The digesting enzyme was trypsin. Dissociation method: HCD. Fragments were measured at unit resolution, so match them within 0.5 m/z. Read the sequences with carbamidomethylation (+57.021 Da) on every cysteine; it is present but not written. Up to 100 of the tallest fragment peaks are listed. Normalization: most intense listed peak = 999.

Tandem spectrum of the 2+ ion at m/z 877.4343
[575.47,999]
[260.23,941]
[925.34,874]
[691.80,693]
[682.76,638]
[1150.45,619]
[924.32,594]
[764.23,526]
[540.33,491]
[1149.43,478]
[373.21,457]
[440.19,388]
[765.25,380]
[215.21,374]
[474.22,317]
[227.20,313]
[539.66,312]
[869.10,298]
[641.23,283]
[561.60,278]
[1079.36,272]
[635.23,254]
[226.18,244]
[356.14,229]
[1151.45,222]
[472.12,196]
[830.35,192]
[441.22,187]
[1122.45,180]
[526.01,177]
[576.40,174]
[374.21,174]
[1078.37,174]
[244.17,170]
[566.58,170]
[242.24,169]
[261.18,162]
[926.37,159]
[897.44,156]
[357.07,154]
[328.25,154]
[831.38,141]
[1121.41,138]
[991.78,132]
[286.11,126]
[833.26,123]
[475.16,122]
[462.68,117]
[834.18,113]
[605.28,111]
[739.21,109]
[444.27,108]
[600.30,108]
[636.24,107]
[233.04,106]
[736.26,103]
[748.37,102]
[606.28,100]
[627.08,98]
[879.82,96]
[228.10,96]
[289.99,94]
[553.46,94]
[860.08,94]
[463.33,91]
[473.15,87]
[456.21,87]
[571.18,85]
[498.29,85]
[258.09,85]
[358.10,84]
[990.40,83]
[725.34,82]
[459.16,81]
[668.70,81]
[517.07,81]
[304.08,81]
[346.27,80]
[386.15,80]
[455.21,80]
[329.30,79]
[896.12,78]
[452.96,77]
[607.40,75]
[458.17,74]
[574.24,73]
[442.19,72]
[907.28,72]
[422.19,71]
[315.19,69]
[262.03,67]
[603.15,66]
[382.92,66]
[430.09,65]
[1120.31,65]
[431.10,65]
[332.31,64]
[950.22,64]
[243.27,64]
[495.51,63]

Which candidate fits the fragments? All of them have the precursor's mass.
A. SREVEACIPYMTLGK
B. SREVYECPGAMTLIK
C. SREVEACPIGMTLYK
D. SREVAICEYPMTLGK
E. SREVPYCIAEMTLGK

Candidate B. Series b and y, matched ions: 8 for A, 20 for B, 5 for C, 9 for D and 7 for E.

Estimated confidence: firm, 99%
Fragment matches: 244.17 = b2, 260.23 = y2, 356.14 = b3-NH3, 373.21 = y3, 444.27 = a4, 455.21 = b4-NH3, 472.12 = b4, 474.22 = y4, 475.16 = y4 M+1, 539.66 = b9 2+, 575.47 = b10 2+, 605.28 = y5, 635.23 = b5, 636.24 = b5 M+1, 736.26 = a6, 764.23 = b6, 830.35 = y8, 907.28 = b7-NH3, 924.32 = b7, 990.40 = y9, 1078.37 = b9, 1149.43 = b10